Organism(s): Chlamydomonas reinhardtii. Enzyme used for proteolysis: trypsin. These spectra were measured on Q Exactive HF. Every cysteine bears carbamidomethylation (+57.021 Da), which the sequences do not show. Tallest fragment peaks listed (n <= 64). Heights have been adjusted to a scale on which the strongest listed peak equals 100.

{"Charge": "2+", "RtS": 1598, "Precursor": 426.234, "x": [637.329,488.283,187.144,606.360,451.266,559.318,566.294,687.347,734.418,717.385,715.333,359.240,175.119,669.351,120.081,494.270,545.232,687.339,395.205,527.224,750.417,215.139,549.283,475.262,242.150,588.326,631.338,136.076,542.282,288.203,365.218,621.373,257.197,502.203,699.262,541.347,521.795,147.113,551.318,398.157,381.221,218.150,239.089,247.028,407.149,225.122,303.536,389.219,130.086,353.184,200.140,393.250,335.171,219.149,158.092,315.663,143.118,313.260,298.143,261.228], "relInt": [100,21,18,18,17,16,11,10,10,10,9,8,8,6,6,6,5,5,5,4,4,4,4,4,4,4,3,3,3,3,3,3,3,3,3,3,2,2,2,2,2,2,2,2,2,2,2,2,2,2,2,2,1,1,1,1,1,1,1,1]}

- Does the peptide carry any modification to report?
  The answer is no.

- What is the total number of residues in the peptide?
  7 residues in total.

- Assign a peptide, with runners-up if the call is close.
  * TLADYIR | 0.99

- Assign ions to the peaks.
  136.076 immonium Y; 158.092 y1-NH3; 175.119 y1; 187.144 a2; 215.139 b2; 288.203 y2; 451.266 y3; 566.294 y4; 637.329 y5; 750.417 y6

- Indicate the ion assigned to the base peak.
  The ion observed at m/z 637.329 is y5. It represents the last 5 residues (ADYIR), charge 1+.

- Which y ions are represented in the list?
  y1, y2, y3, y4, y5 and y6.